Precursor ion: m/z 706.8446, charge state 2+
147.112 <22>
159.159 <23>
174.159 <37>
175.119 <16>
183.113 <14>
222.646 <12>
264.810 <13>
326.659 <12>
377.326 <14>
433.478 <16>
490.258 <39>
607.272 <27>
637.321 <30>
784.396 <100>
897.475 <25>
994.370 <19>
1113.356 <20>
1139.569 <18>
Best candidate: SADGGQLFFSVER
Assignment confidence: 99%
Other possibilities: none
Calculated monoisotopic mass: 1411.6732 Da | Precursor mass error: +1.0 ppm | Matched intensity: 50% | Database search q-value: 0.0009 | Source protein: Alpha,alpha-trehalose-phosphate synthase [UDP-forming] 1 (tps-1, Q7YZT6) | Species: Caenorhabditis elegans
Peaks accounted for: [(175.119, "y1"), (490.258, "y4"), (637.321, "y5"), (784.396, "y6"), (897.475, "y7"), (1139.569, "y10")]

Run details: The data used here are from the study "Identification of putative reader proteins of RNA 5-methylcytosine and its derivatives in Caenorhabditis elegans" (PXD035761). Material from Caenorhabditis elegans was analysed. Experimental condition: material: whole worm lysate, RNA bait pulldown; time: gravid adult; medium: NGM plates with E. coli HB101. Proteins were digested with trypsin. Measured on Q Exactive. These are deconvoluted peaks, so an ion of higher charge, the precursor included, can appear at its 1+ m/z.